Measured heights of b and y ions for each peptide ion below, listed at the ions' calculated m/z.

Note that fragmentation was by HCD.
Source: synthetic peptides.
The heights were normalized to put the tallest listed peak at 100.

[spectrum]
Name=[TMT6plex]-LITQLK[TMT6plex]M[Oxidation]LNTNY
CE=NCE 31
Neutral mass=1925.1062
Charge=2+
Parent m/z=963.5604
#m/z,norm. int.,ion
296.124,4,y2
343.254,100,b1
397.172,3,y3
456.338,86,b2
511.215,3,y4
557.386,36,b3
578.397,69,b6++
651.915,26,b7++
685.445,50,b4
708.457,30,b8++
765.478,60,b9++
771.334,3,y6
798.529,44,b5
816.002,36,b10++
873.023,67,b11++
1128.592,11,y7
1155.786,21,b6
1241.676,10,y8
1302.822,6,b7
1369.735,9,y9
1415.906,4,b8
1470.782,20,y10
1529.949,3,b9
1583.866,13,y11

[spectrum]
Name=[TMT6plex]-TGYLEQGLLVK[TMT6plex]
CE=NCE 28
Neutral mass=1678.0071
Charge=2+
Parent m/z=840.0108
#m/z,norm. int.,ion
331.218,27,b1
376.276,100,y1
388.239,12,b2
475.344,42,y2
551.303,33,b3
588.428,31,y3
664.387,25,b4
701.512,7,y4
758.534,28,y5
793.429,37,b5
886.592,24,y6
921.488,20,b6
978.509,9,b7
1015.635,16,y7
1091.593,16,b8
1128.719,11,y8
1204.677,19,b9
1291.782,4,y9
1303.746,23,b10
1348.804,11,y10

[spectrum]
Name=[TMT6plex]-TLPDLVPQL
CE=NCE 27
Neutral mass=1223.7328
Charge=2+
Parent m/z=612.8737
#m/z,norm. int.,ion
260.160,4,y2
357.213,100,y3
444.302,6,b2
456.282,1,y4
656.382,7,b4
769.466,20,b5
868.534,82,b6

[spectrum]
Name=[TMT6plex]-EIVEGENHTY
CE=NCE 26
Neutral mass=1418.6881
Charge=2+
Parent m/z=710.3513
#m/z,norm. int.,ion
283.129,6,y2
359.213,4,b1
420.188,8,y3
472.297,5,b2
534.231,6,y4
569.291,60,b8++
571.365,7,b3
619.814,100,b9++
700.408,17,b4
720.295,6,y6
757.429,5,b5
849.337,2,y7
886.472,28,b6
948.406,3,y8
1000.515,60,b7
1061.490,3,y9
1137.574,6,b8

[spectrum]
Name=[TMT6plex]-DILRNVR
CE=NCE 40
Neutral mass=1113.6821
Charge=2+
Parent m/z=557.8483
#m/z,norm. int.,ion
175.119,100,y1
274.187,42,y2
345.197,65,b1
364.237,16,b4++
385.753,70,y6++
388.230,16,y3
421.258,14,b5++
458.281,35,b2
470.793,11,b6++
544.331,5,y4
571.365,28,b3
657.415,4,y5
727.466,7,b4
770.500,21,y6
841.509,9,b5

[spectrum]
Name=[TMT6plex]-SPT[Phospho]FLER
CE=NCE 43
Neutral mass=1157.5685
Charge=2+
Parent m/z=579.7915
#m/z,norm. int.,ion
175.119,100,y1
304.162,9,y2
317.202,59,b1
414.255,2,b2
417.246,7,y3
564.314,13,y4

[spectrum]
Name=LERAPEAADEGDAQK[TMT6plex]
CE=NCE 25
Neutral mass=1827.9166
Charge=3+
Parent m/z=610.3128
#m/z,norm. int.,ion
243.134,3,b2
252.671,18,y2++
288.189,17,y3++
345.703,4,y4++
348.687,2,b6++
374.214,7,y5++
376.276,100,y1
384.206,7,b7++
399.235,5,b3
419.725,12,b8++
438.735,7,y6++
470.272,9,b4
477.238,34,b9++
496.248,4,y7++
504.334,96,y2
531.767,3,y8++
541.759,30,b10++
570.270,12,b11++
575.371,45,y3
627.784,61,b12++
663.302,30,b13++
680.333,2,y11++
690.398,22,y4
696.367,16,b6
727.331,11,b14++
747.420,39,y5
767.405,24,b7
793.902,2,y13++
838.442,39,b8
876.462,8,y6
953.469,36,b9
991.489,7,y7
1082.511,20,b10
1139.533,10,b11
1254.560,16,b12
1325.597,8,b13

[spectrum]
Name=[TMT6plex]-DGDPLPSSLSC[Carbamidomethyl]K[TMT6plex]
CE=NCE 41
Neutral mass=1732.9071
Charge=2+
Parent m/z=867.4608
#m/z,norm. int.,ion
345.197,16,b1
376.276,13,y1
402.219,11,b2
517.246,100,b3
536.306,12,y2
614.298,13,b4
623.338,17,y3
727.382,11,b5
736.422,6,y4
823.455,7,y5
910.487,5,y6
911.467,2,b7
998.499,2,b8
1007.539,23,y7
1120.623,2,y8
1217.676,7,y9

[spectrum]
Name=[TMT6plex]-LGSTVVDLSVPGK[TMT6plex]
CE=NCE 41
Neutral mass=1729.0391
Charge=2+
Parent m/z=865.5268
#m/z,norm. int.,ion
343.254,17,b1
376.276,20,y1
400.276,10,b2
433.297,6,y2
487.308,15,b3
530.350,100,y3
588.355,28,b4
629.418,9,y4
687.424,27,b5
716.450,6,y5
786.492,12,b6
829.534,8,y6
901.519,47,b7
944.561,4,y7
1014.603,13,b8
1043.630,2,y8
1101.635,16,b9
1200.704,2,b10

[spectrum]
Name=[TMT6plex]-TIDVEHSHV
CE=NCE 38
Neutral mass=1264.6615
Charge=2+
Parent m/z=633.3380
#m/z,norm. int.,ion
255.145,76,y2
331.218,12,b1
342.177,29,y3
444.302,9,b2
462.753,30,b6++
479.236,10,y4
506.269,27,b7++
559.329,72,b3
574.799,12,b8++
658.397,34,b4
707.347,4,y6
787.440,100,b5
924.499,36,b6
1011.531,23,b7

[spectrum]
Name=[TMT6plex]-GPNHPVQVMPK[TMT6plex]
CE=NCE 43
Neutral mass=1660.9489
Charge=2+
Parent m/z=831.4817
#m/z,norm. int.,ion
287.192,17,b1
366.703,2,b5++
376.276,24,y1
384.244,3,b2
416.237,6,b6++
473.328,100,y2
480.267,4,b7++
498.287,42,b3
529.801,1,b8++
604.369,19,y3
635.346,47,b4
703.437,4,y4
732.399,4,b5
831.467,16,b6
930.564,2,y6
959.526,12,b7
1027.617,7,y7
1058.594,6,b8
1189.635,2,b9

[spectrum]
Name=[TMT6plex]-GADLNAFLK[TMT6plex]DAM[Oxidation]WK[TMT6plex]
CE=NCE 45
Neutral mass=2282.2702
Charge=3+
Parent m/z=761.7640
#m/z,norm. int.,ion
120.081,12,immonium F
287.192,17,b1
358.229,13,b2
376.276,36,y1
473.256,100,b3
562.355,23,y2
586.340,21,b4
694.919,6,b9++
700.383,52,b5
752.432,22,b10++
771.420,41,b6
787.951,5,b11++
918.488,33,b7
1031.572,22,b8
1365.797,1,y7
1503.857,2,b10

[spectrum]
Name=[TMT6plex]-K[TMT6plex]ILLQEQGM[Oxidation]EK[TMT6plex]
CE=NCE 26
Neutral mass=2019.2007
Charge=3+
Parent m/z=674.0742
#m/z,norm. int.,ion
350.760,9,b2++
376.276,23,y1
407.302,36,b3++
419.221,9,y5++
463.844,49,b4++
505.318,19,y2
527.873,62,b5++
547.771,4,y7++
587.428,4,b1
592.394,79,b6++
656.424,100,b7++
684.934,30,b8++
709.375,47,y4
758.452,15,b9++
813.596,6,b3
822.973,19,b10++
837.434,23,y5
926.680,11,b4
966.476,17,y6
1054.739,11,b5
1094.535,17,y7
1183.781,11,b6
1207.619,6,y8

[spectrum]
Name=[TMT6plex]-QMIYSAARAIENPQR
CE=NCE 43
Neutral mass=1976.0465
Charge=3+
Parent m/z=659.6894
#m/z,norm. int.,ion
175.119,100,y1
303.178,4,y2
358.229,73,b1
400.230,30,y3
489.269,71,b2
492.273,2,y8++
514.273,37,y4
563.310,2,y10++
575.816,13,b8++
602.353,56,b3
606.826,4,y11++
611.334,7,b9++
643.316,14,y5
667.876,4,b10++
688.357,4,y12++
732.398,23,b11++
744.900,4,y13++
756.400,12,y6
765.417,18,b4
789.419,18,b12++
810.420,8,y14++
827.437,22,y7
852.449,14,b5
901.975,2,b14++
923.486,7,b6
994.523,6,b7